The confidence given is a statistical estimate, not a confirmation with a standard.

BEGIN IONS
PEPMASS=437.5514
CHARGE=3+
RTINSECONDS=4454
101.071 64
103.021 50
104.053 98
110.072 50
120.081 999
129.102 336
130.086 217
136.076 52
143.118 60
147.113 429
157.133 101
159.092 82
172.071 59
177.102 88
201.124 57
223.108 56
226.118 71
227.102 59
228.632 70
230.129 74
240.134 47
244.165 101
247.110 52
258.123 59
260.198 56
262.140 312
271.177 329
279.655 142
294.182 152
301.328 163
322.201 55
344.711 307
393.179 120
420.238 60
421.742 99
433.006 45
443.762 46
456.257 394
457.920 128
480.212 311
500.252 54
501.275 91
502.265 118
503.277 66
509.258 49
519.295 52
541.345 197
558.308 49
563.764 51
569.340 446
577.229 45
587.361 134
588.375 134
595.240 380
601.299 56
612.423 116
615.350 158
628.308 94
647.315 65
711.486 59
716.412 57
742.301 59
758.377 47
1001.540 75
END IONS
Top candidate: ALRDLFDSMDK (99%)
Modified residues: none; Formula: C56H91N15O19S; Error: -1.0 ppm; Explained intensity: 53%; From protein: Ubiquitin carboxyl-terminal hydrolase 14 (Usp14, Q9JMA1); Residues: 155-165; Stretches of unproven order: A1-L2, R3-D4
Fragment assignments: imm. M = 104.05, imm. F = 120.08, y1-H2O = 129.10, y1-NH3 = 130.09, y1 = 147.11, a2 = 157.13, b4 2+ = 228.63, y2 = 262.14, y3 = 393.18, b4 = 456.26, y4 = 480.21, a5 = 541.35, y9 2+ = 563.76, b5 = 569.34, y5-H2O = 577.23, y5 = 595.24, b6 = 716.41, y6 = 742.30

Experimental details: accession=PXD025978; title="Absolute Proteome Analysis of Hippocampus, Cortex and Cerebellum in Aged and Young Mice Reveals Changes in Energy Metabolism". The sample was taken from Mus musculus. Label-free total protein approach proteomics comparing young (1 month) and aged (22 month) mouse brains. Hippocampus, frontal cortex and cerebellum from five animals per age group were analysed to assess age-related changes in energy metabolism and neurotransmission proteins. Conditions of this sample: strain: C57BL/10J; extract: SDS lysate, MED FASP LysC and trypsin digest. Digest: trypsin. Instrument used: Q Exactive HF. Fragmentation used: HCD.